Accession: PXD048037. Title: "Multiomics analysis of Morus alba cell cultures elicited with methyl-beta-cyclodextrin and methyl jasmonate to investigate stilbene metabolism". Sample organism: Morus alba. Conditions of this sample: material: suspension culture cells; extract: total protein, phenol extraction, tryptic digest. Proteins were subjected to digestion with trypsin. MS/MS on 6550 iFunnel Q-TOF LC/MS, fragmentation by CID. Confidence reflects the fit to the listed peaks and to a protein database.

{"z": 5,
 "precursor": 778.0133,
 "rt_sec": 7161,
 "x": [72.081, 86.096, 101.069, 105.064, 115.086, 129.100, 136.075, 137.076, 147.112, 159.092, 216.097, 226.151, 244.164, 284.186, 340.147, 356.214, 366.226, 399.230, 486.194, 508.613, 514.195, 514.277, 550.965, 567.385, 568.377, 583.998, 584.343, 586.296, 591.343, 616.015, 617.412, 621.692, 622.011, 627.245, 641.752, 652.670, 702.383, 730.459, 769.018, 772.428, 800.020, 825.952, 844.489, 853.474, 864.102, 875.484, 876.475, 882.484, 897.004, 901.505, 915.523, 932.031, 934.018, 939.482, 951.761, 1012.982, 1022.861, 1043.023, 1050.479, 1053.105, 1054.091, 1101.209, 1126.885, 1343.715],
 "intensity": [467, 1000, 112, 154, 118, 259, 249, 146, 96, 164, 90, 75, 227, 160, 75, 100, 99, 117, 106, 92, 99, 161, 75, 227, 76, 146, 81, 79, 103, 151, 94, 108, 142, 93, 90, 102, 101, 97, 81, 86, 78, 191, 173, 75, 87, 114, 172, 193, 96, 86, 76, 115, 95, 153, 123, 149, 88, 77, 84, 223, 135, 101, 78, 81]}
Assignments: 72.08 [immonium V] | 86.10 [immonium L/I] | 136.08 [immonium Y] | 147.11 [y1] | 159.09 [immonium W] | 216.10 [int(SQ)] | 244.16 [y2] | 356.21 [int(ILE)] | 550.97 [b15+++] | 567.39 [y5] | 584.00 [b16+++] | 621.69 [b17+++] | 702.38 [b19+++] | 730.46 [y6] | 825.95 [b15++] | 844.49 [y7] | 875.48 [b16++] | 932.03 [b17++] | 1053.11 [b19++]
Peptide matches: {"VPVLVHHDKPLAESQVILEYIDETWENYPILPK at M+1": "70%", "something unlisted": "30%"}
Precursor neutral mass: 3885.030 Da (M+1 peak)